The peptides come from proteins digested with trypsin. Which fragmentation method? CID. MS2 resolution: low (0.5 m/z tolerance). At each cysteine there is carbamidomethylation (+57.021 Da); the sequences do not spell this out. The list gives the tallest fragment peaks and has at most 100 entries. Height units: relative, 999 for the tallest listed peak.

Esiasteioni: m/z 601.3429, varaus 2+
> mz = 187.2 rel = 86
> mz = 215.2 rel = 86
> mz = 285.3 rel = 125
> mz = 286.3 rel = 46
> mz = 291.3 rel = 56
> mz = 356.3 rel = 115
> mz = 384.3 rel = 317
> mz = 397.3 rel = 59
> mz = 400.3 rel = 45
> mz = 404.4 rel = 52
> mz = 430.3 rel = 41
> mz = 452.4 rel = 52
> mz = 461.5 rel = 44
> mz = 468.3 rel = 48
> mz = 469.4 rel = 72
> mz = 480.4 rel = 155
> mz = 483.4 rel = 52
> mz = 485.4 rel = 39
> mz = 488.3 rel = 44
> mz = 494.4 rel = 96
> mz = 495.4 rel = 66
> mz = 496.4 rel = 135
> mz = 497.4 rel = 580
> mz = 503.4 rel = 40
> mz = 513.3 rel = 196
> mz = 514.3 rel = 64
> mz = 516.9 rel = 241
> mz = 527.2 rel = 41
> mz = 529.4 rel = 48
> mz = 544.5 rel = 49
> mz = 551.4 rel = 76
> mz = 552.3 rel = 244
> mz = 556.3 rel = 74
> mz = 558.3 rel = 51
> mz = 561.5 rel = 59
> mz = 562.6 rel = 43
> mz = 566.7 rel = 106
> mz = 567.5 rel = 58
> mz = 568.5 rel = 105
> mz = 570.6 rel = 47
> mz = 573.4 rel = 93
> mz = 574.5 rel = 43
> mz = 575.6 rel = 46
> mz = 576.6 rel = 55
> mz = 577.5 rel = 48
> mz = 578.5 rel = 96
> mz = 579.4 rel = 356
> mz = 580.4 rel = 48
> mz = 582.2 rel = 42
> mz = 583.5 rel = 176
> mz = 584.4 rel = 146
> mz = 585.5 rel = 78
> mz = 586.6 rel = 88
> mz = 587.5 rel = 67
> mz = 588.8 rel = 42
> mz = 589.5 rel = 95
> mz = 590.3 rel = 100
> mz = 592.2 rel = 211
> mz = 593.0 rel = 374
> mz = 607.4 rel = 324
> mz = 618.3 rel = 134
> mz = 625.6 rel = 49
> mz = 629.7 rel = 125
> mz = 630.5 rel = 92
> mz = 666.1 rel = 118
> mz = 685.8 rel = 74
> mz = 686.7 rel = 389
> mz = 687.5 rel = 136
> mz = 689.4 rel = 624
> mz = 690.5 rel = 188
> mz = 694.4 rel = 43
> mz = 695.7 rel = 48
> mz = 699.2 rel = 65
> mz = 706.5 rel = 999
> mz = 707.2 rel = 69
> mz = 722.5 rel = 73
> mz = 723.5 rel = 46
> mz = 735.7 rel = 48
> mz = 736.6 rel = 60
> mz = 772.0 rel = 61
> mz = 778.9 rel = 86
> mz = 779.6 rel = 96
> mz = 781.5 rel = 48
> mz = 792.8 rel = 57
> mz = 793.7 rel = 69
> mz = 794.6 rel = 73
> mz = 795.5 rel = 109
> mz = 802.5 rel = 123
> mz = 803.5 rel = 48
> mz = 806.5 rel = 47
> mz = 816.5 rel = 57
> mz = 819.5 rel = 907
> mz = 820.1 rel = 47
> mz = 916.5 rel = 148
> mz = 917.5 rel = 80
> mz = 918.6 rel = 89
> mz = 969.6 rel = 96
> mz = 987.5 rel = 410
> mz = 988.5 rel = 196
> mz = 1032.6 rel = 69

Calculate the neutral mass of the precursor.
1200.671 Da; that is (m/z − 1.00728) times 2.

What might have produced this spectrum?
TLANIADVLGSK
Estimated confidence: 99%

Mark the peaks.
689.4  y7
987.5  y10
513.3  b5
988.5  y10 iso1
690.5  y7 iso1
916.5  y9
496.4  b5-NH3
618.3  y6
802.5  y8
969.6  y10-H2O
494.4  y10 2+
215.2  b2
187.2  a2
917.5  y9 iso1
556.3  a6
514.3  b5 iso1
291.3  y3
404.4  y4
803.5  y8 iso1
400.3  b4
503.4  y5

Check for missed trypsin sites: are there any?
There are none.